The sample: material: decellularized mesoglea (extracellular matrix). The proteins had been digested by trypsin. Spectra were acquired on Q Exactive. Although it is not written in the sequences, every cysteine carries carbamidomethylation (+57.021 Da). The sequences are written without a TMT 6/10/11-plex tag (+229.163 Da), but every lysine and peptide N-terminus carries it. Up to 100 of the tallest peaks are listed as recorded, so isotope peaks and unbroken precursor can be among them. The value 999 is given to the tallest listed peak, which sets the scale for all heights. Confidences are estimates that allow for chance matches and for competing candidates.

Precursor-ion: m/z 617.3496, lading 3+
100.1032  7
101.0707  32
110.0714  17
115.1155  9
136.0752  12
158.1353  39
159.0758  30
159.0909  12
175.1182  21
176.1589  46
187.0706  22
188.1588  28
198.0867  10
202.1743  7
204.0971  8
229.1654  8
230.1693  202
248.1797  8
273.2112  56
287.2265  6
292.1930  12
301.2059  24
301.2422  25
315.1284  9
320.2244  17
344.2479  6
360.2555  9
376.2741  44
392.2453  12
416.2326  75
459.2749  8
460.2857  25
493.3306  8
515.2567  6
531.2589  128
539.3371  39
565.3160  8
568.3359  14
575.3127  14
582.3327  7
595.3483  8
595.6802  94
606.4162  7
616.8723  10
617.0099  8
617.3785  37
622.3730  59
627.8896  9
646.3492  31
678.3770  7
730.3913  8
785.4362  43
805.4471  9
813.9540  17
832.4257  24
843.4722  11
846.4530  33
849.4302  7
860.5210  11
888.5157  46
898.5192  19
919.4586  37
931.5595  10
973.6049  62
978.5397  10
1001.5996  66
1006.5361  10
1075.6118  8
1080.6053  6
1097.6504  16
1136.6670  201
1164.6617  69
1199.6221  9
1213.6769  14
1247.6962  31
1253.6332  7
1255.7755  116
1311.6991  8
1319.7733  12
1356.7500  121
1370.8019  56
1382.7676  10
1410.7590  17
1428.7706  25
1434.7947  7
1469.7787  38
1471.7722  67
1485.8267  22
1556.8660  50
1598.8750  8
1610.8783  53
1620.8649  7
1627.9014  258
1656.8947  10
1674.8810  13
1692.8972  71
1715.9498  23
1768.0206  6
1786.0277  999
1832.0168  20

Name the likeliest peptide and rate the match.
ADDKLYM[Oxidation]YK
Confidence in the match: 0.99
Next best: n/a

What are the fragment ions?
intact tag: 230.1693
a_6: 1136.6670
b_3: 531.2589
y_6-CH4SO: 1255.7755
b_2: 416.2326
b_6: 1164.6617
b_5: 1001.5996
a_5: 973.6049
y_3-CH4SO: 622.3730
y_7-CH4SO: 1370.8019
a_1: 273.2112
b_4: 888.5157
y_1: 376.2741
y_4-CH4SO: 785.4362
y_2: 539.3371
b_7-CH4SO: 1247.6962
b_1: 301.2059
y_8-CH4SO: 1485.8267
y_5-CH4SO: 898.5192
b_8-CH4SO: 1410.7590
Imm-Y: 136.0752
y_6: 1319.7733
a_4: 860.5210
b_7: 1311.6991
y_4: 849.4302
y_7: 1434.7947

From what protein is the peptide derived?
Calreticulin (NEMVEDRAFT_v1g61368, A7RK57), residues 272 to 280.

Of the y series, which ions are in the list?
y1, y2, y4, y6 and y7.

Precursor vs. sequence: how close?
Compared with the calculated m/z (617.3494), the error amounts to +0.3 ppm.